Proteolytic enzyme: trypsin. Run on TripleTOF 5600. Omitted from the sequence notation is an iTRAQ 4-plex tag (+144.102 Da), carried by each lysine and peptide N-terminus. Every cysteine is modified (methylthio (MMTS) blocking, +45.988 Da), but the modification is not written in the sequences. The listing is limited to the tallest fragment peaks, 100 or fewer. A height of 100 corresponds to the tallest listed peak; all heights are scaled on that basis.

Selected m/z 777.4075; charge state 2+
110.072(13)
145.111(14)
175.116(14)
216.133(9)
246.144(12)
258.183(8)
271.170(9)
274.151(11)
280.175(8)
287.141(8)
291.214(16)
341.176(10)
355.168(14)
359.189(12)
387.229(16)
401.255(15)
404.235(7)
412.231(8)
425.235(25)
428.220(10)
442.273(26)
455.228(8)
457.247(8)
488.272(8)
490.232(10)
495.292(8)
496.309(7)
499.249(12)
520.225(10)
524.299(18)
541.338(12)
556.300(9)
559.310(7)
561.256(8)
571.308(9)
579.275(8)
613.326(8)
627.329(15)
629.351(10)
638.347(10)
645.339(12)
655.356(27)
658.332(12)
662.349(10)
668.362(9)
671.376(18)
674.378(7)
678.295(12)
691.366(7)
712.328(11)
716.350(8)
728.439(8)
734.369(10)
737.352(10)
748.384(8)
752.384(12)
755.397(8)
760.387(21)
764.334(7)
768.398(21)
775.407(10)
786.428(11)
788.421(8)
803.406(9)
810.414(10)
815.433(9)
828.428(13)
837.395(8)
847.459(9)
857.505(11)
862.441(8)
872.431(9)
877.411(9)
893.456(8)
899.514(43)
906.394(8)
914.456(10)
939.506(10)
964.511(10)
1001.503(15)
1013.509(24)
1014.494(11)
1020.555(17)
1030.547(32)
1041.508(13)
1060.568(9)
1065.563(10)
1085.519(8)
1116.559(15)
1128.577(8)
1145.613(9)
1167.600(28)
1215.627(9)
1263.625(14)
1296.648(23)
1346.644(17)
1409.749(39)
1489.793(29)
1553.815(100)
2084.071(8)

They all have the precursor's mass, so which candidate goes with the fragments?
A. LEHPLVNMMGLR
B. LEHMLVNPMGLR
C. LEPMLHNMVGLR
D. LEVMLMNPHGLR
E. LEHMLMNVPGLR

E, which is LEHMLMNVPGLR. Tally of matched b and y ions: 6 for A, 8 for B, 5 for C, 4 for D and 11 for E.

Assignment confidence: near certain
Ion assignments: 175.116 [y1]; 442.273 [y4]; 541.338 [y5]; 786.428 [y7]; 899.514 [y8]; 1030.547 [y9]; 1167.600 [y10]; 1296.648 [y11]; 387.229 [b2]; 524.299 [b3]; 1013.509 [b7]; 271.170 [y2-NH3]; 638.347 [y6-NH3]; 496.309 [a3]; 110.072 [immonium H]